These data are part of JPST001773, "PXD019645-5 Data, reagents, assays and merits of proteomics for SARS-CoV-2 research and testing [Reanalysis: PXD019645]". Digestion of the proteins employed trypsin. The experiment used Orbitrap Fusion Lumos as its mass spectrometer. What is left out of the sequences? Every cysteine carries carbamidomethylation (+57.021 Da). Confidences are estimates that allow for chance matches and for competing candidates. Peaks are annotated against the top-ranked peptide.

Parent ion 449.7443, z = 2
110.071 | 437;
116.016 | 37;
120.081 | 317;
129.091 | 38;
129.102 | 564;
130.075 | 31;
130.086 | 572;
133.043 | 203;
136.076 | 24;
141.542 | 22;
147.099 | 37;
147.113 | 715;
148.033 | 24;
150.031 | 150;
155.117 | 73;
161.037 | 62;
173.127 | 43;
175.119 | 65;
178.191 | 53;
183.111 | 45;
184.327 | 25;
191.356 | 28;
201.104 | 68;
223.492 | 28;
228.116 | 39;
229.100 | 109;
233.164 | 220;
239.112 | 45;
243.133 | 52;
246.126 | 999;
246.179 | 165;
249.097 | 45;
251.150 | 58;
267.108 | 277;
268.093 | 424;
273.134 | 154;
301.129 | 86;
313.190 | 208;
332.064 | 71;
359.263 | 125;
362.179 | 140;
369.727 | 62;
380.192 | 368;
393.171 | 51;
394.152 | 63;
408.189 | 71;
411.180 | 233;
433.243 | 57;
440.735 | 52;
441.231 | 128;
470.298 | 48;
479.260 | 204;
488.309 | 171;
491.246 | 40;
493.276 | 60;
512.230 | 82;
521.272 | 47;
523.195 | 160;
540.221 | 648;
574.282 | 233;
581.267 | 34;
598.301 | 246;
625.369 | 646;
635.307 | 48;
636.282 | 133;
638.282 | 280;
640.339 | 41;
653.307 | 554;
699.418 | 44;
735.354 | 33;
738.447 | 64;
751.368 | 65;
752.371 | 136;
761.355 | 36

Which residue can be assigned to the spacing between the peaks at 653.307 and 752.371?
The distance between the peaks is 99.064, which fits the residue mass of valine (V), 99.068.

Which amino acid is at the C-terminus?
K, lysine.

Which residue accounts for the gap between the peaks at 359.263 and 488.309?
Subtraction gives 129.046, which matches the residue mass of glutamate (E) (129.043).

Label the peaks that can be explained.
y1 +K	147.11
y2 +V	246.18
y3 +L	359.26
y4 +E	488.31
y5 +H	625.37
y5++	313.19
y6 +L	738.45
y6++	369.73
b3 +CLH	411.18
b4 +E	540.22
b5 +L	653.31
b6 +V	752.37
y1-H2O	129.10
y1-NH3	130.09
y4-H2O	470.30
b3-H2O	393.17
b5-H2O	635.31
a1	133.04
a2	246.13
a4	512.23
precursor-H2O++	440.74
precursor-NH3++	441.23
int. HE-CO	239.11
int. EL	243.13
int. HE-H2O	249.10
int. LH	251.15
int. HE	267.11
int. LHE-H2O	362.18
int. LHE	380.19
int. HELV	479.26
int. LHEL	493.28
immonium H	110.07

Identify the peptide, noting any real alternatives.
* CLHELVK (0.99)